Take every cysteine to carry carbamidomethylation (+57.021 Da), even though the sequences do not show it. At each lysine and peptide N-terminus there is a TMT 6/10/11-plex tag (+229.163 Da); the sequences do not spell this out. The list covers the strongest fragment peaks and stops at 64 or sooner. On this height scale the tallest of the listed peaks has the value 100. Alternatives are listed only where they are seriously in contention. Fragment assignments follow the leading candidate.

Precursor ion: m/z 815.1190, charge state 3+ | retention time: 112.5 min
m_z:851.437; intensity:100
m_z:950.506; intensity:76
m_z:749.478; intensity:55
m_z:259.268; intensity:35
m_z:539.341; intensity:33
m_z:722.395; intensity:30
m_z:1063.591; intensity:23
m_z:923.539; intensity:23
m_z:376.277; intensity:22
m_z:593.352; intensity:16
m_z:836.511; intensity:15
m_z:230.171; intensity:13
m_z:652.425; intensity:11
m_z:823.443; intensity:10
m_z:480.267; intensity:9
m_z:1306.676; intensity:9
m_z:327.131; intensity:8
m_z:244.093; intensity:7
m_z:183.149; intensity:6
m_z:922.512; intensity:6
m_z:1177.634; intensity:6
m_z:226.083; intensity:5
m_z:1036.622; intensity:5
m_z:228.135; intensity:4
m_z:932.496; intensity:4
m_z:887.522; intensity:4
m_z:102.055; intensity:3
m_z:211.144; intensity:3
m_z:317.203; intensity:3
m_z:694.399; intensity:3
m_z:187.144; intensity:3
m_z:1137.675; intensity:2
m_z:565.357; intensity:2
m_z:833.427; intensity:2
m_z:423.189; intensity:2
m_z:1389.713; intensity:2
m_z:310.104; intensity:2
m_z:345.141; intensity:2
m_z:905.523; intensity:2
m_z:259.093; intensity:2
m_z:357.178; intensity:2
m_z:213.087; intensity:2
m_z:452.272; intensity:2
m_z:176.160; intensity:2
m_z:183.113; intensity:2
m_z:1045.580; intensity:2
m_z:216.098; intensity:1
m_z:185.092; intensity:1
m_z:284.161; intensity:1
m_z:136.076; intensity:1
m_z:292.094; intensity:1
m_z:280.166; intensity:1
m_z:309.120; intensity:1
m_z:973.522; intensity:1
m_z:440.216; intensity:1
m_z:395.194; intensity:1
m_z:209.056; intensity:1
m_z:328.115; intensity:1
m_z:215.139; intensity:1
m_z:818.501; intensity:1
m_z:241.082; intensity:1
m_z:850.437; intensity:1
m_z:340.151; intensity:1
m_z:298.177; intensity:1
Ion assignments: 102.055: E immonium, 136.076: Y immonium, 183.149: internal PL-CO, 185.092: internal SP, 187.144: internal TL-CO, 211.144: internal PL, 215.139: internal TL, 216.098: internal NE-CO, 226.083: internal NE-H2O, 228.135: internal IN, 230.171: tag ion, 241.082: internal EE-H2O, 244.093: internal NE, 259.093: internal EE, 280.166: internal SPL-H2O, 298.177: internal SPL, 317.203: b1, 327.131: internal NET-H2O, 345.141: internal NET, 357.178: internal INE, 376.277: y1, 452.272: a2, 480.267: b2, 539.341: y2, 565.357: a3, 593.352: b3, 652.425: y3, 694.399: a4, 722.395: b4, 749.478: y4, 818.501: y5-H2O, 823.443: a5, 833.427: b5-H2O, 836.511: y5, 851.437: b5, 922.512: a6, 923.539: y6, 932.496: b6-H2O, 950.506: b6, 1036.622: y7, 1045.580: b7-H2O, 1063.591: b7, 1137.675: y8, 1177.634: b8, 1306.676: b9, 1389.713: b10-H2O
Suggested sequence: SYLEEVINETLSSPLYK
How sure: secure
Chemical formula: C106[13C]8H181N21[15N]2O35; Calculated monoisotopic mass: 2442.3300 Da; Backbone bonds with an ion: 16 of 16; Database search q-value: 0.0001; Order not shown by the fragments: none

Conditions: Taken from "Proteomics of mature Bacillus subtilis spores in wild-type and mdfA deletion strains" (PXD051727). Species: Bacillus subtilis PY79. Recorded for this sample: strain: PY79; material: mature spores; extract: high pH reversed-phase peptide fraction; fraction: 5. The proteins were cleaved with trypsin. The measurements were made on Orbitrap Fusion.